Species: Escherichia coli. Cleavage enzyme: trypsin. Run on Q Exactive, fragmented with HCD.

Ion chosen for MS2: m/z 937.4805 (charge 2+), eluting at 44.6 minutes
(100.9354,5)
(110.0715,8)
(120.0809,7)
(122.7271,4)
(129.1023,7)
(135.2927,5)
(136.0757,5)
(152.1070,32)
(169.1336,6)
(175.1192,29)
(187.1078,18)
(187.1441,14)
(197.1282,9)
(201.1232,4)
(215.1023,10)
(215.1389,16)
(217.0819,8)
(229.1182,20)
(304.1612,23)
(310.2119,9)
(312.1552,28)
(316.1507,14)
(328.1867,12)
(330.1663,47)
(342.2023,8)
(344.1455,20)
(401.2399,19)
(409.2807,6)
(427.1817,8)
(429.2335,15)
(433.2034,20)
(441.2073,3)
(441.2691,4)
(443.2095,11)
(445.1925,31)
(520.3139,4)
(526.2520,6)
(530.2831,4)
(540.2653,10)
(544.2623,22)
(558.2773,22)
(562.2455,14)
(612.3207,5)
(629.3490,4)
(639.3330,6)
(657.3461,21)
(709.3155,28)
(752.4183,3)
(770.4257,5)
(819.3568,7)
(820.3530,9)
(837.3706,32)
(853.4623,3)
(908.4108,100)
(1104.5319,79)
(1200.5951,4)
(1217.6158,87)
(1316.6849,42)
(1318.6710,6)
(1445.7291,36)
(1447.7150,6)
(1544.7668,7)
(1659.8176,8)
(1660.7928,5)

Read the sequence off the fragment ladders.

Precursor record: m/z 937.4805 | charge 2+ | neutral mass 1872.946 Da.

y series, read from the C-terminus, starting from water plus a proton (19.018):
y1 175.1192: +156.1014 = R
y2 304.1612: +129.0420 = E
y3 433.2034: +129.0422 = E
y4 562.2455: +129.0421 = E
y5 709.3155: +147.0700 = F
y6 837.3706: +128.0551 = Q
y7 908.4108: +71.0402 = A
y? 1104.5319: +196.1211 = possibly P + V (order not shown)
y? 1217.6158: +113.0839 = L/I
y? 1316.6849: +99.0691 = V
y? 1445.7291: +129.0442 = E
y? 1659.8176: +214.0885 = possibly D + V (order not shown)
Taking the last y ion from MH+ leaves 214.14 = possibly L/I + T (order not shown)

b-ion ladder, read starting at the N-terminus, from a single proton (1.007):
b2 215.1389: +214.1316 = possibly L/I + T (order not shown)
b3 330.1663: +115.0274 = D
b4 429.2335: +99.0672 = V
b5 558.2773: +129.0438 = E
b6 657.3461: +99.0688 = V
b7 770.4257: +113.0796 = L/I

Together the steps give (214.1316 Da)DVEVL(196.1211 Da)AQFEEER, with each open stretch written as its mass. Leu and Ile weigh the same, so both are written L.

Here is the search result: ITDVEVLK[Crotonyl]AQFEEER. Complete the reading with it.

- IT: calculated 214.132, observed 214.1316
- K[Crotonyl]: calculated 196.121, observed 196.1211
Peptide mass: 1872.947 Da (calculated).

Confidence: 99%
Fragment ions:
y1+ 175.12
y2+ 304.16
y3+ 433.20
y4+ 562.25
y5+ 709.32
y6+ 837.37
y7+ 908.41
y8+ 1104.53
y9+ 1217.62
y10+ 1316.68
y11+ 1445.73
y13+ 1659.82
b2+ 215.14
b3+ 330.17
b4+ 429.23
b5+ 558.28
b6+ 657.35
b7+ 770.43
y6-H2O+ 819.36
y6-NH3+ 820.35
y9-NH3+ 1200.60
b2-H2O+ 197.13
b3-H2O+ 312.16
b5-H2O+ 540.27
b6-H2O+ 639.33
b7-H2O+ 752.42
a2+ 187.14
a4+ 401.24
a5+ 530.28
a6+ 629.35
int DV-CO 187.11
int VE-CO 201.12
int DV 215.10
int TD 217.08
int VE 229.12
int LK[Crotonyl] 310.21
int TDV 316.15
int VEV 328.19
int EVL 342.20
int DVE 344.15
int VLK[Crotonyl] 409.28
int VEVL 441.27
int TDVE 445.19
Imm-F 120.08